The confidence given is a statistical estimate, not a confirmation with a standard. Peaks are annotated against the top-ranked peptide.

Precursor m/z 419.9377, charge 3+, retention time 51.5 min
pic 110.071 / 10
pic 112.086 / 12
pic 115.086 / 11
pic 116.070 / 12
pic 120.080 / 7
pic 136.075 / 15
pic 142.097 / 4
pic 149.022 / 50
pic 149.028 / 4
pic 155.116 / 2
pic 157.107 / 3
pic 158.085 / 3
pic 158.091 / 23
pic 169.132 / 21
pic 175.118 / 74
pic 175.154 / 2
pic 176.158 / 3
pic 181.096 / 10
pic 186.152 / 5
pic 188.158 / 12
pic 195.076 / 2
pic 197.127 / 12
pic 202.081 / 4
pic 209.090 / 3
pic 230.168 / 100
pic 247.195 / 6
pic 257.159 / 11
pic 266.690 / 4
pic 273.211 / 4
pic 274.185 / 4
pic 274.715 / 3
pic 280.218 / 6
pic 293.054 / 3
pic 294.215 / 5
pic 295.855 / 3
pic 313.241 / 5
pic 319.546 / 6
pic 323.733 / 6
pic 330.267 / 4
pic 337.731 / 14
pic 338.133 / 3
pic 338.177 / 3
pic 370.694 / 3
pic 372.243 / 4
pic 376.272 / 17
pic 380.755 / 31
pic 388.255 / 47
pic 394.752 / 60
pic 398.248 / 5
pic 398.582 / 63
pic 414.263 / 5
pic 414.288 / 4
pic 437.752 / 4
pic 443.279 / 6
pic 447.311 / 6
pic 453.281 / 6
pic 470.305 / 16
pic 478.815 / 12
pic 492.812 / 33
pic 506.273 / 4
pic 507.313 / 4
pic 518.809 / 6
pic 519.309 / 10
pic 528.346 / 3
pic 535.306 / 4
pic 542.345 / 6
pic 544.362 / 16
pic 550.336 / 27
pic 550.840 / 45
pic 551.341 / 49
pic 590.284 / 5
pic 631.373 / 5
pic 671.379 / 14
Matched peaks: {"y1 +R": 175.118, "y2 +V": 274.185, "y4 +PV": 470.305, "y6 +SN": 671.379, "b1++ +[TMT6plex]-K[TMT6plex]": 294.215, "b2++ +S": 337.731, "b3++ +N": 394.752, "b4++ +P": 443.279, "b5++ +V": 492.812, "b6++ +V": 542.345, "y1-H2O": 157.107, "y1-NH3": 158.091, "y2-NH3": 257.159, "y4-NH3": 453.281, "precursor-NH3+++": 414.263, "imm. R-NH3": 112.086, "cleaved tag": 230.168}
Possible identities: {"[TMT6plex]-K[TMT6plex]SNPVVR": 0.99}
Calculated mass: 1256.7971 Da
Intensity explained: 39%
Bonds covered: 6 of 6
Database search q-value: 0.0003
Residues the ladder does not order: none

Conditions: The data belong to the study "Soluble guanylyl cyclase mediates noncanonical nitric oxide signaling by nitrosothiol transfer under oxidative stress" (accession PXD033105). Organisms in this study: Mus musculus and Rattus norvegicus. Cleaved with trypsin. Instrument: Q Exactive HF.